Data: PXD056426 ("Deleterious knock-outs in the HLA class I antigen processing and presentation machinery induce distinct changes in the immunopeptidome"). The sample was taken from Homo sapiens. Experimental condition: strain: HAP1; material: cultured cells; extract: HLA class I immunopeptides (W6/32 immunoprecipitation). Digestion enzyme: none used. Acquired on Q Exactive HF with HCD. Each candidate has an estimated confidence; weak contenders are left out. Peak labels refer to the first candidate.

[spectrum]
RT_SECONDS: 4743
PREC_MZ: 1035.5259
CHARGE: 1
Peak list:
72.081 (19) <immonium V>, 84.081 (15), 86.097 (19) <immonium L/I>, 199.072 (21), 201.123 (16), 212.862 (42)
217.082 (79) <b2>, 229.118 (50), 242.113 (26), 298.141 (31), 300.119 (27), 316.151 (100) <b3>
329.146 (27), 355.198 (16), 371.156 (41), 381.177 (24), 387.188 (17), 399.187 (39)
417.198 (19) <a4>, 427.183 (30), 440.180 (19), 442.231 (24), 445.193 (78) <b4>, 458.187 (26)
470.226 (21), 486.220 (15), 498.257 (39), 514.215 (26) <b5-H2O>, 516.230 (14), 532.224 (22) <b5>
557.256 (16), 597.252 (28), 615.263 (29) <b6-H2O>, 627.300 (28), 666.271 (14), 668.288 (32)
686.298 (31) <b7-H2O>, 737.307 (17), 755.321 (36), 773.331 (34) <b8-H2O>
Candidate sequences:
- SEVESTASIL	good, 90%
Modifications: none; Precursor error: +5.3 ppm; Matched intensity: 38%; Cleavages seen: 4 of 9; Observed mass: 1034.519 Da; Order taken from the database: S1-E2, T6-L10